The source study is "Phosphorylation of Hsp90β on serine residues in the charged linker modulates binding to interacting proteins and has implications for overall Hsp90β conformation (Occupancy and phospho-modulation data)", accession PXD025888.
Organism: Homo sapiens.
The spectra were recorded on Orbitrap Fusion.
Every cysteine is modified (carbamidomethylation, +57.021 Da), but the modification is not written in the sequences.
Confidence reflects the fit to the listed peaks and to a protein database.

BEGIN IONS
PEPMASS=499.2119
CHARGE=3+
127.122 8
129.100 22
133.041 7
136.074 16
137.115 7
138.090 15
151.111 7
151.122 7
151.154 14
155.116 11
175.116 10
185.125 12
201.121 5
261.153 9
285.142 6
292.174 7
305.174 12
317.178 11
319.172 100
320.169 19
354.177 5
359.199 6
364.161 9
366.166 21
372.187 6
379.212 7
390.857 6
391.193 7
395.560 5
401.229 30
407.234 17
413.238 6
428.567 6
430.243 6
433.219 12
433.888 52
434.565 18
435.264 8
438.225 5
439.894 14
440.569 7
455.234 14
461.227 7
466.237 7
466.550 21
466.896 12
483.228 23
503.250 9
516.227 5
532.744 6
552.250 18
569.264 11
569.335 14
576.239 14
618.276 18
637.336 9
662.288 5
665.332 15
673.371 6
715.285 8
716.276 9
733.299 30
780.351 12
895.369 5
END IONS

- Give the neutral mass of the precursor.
  Mass (neutral) 1494.614 Da, computed as (m/z − 1.00728) × 3.

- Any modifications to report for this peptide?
  Yes. Mods: phosphorylation on S4.

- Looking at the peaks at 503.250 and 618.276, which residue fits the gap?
  Here the gap is 115.026, a match for aspartate (D) with its residue mass of 115.027.

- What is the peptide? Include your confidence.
  RYYS(+79.97)IDDNQNK
Estimated probability: 0.99
Next best: n/a

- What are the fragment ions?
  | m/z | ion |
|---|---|
| 129.100 | y1-H2O |
| 136.074 | imm(Y) |
| 261.153 | y2 |
| 292.174 | a2 |
| 320.169 | b2 |
| 372.187 | y3-NH3 |
| 455.234 | a3 |
| 466.550 | precursor-H3PO4+++ |
| 483.228 | b3 |
| 503.250 | y4 |
| 552.250 | b4-H3PO4 |
| 618.276 | y5 |
| 665.332 | b5-H3PO4 |
| 715.285 | y6-H2O |
| 716.276 | y6-NH3 |
| 733.299 | y6 |
| 780.351 | b6-H3PO4 |

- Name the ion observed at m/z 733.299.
  m/z 733.299 is due to y6, that is, the last 6 residues (DDNQNK), charge 1+.

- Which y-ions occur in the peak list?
  y2, y4, y5 and y6.

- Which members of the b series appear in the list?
  b2 and b3.